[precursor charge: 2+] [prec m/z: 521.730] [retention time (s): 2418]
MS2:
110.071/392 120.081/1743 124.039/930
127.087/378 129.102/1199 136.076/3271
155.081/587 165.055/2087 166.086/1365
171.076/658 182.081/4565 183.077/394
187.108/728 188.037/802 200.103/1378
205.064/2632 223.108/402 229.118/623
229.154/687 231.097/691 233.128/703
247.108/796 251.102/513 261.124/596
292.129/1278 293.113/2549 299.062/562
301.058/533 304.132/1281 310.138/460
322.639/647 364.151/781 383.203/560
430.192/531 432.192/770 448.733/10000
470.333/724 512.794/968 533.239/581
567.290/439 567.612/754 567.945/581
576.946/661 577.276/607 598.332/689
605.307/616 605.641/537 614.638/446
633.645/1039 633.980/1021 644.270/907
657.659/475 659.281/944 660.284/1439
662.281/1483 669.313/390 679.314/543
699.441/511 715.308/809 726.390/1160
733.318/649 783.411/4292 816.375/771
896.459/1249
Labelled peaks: y1 at 182.081, y2 at 310.138, b2 at 205.064, b3 at 304.132, b4 at 432.192, b5 at 533.239, b6 at 662.281, b7 at 733.318, y2-H2O at 292.129, y2-NH3 at 293.113, y3-NH3 at 364.151, b6-H2O at 644.270, b7-H2O at 715.308, internal-QTEA at 430.192, imm(Y) at 136.076
Suggested sequence: GM[Oxidation]VQTEAQY, very strong
Modified residues: oxidation on M2 | Calculated mass: 1041.4437 Da | Matched intensity: 31% | Measured neutral mass: 1041.445 Da | Order taken from the database: G1-M2

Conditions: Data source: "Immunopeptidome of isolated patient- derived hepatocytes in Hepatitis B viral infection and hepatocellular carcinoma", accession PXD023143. Species of origin: Homo sapiens. Digestion: none; peptides measured without protease treatment. Mass spectrometer Orbitrap Fusion Lumos, fragmentation HCD.